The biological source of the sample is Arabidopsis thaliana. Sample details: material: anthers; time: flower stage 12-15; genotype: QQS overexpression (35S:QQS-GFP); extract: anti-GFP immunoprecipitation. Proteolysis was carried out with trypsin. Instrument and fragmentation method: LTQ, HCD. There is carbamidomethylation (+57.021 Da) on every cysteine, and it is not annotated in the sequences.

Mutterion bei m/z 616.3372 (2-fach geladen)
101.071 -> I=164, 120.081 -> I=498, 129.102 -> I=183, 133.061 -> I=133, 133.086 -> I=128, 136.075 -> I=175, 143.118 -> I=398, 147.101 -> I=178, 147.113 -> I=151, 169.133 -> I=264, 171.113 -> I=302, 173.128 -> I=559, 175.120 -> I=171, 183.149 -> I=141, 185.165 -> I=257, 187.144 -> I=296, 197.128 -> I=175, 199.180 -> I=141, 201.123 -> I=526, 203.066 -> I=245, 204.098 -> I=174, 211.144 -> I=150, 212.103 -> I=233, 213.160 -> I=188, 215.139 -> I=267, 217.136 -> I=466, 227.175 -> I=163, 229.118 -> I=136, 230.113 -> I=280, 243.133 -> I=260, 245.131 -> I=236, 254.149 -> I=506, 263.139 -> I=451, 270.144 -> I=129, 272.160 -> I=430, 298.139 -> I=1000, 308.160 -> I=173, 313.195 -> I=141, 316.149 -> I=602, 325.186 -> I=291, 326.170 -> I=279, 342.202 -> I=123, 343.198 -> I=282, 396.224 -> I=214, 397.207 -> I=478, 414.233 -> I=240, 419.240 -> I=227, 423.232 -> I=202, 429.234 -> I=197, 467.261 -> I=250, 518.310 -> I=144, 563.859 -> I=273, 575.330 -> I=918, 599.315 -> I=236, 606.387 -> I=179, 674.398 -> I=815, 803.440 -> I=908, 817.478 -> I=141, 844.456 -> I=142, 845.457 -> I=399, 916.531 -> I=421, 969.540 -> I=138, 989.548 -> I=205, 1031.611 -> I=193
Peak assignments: 120.081 (immonium F) | 203.066 (b_2) | 263.139 (y_2) | 298.139 (b_3-H2O) | 313.195 (int. GVR) | 316.149 (b_3) | 342.202 (int. LEV) | 419.240 (y_3) | 429.234 (b_4) | 518.310 (y_4) | 575.330 (y_5) | 674.398 (y_6) | 803.440 (y_7) | 916.531 (y_8) | 969.540 (b_9)
Matches:
#1 DSLLEVGVRPF (99%)
Theoretical neutral mass: 1230.6608 Da
Measured neutral mass: 1230.660 Da